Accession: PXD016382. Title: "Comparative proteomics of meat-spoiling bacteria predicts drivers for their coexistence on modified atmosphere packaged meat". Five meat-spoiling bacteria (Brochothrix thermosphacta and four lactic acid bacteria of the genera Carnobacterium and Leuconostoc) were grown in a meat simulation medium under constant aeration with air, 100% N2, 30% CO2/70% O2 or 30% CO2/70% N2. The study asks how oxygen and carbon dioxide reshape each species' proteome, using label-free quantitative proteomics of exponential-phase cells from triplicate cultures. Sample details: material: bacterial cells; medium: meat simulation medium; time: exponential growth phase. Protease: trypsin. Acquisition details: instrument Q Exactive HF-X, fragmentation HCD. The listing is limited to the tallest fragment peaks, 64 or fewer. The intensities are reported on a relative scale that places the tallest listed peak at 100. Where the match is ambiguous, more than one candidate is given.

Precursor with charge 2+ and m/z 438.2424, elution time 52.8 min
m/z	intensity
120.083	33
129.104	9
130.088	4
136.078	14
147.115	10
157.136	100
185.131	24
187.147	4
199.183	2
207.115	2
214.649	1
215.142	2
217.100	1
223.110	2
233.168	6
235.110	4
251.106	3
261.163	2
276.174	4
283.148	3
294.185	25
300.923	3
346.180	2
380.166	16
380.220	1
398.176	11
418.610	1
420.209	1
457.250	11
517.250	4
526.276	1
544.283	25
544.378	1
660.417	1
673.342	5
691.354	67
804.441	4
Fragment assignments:
y1 +K: 147.115
y2 +F: 294.185
y3 +Y: 457.250
y4 +S: 544.283
y5 +F: 691.354
y5^2: 346.180
y6 +L: 804.441
b2 +AL: 185.131
y1-H2O: 129.104
y1-NH3: 130.088
y2-H2O: 276.174
y4-H2O: 526.276
y5-H2O: 673.342
a2: 157.136
internal FS-CO: 207.115
internal FS-H2O: 217.100
internal SY-CO: 223.110
internal LF-CO: 233.168
internal FS: 235.110
internal SY: 251.106
internal LF: 261.163
internal FSY-H2O: 380.166
internal FSY: 398.176
immonium F: 120.083
immonium Y: 136.078
Candidate: ALFSYFK
Estimated confidence: almost certain, 99%
PTMs: none
Elemental formula: C45H62N8O10
Theoretical neutral mass: 874.4589 Da
Precursor error: +13.0 ppm
Intensity explained: 94%
Bond coverage: 6 of 6
Source protein: Mevalonate kinase (mvk, A0AAW9K5N4)
Protein positions: 118-124
Measured neutral mass: 874.470 Da
Residues the ladder does not order: none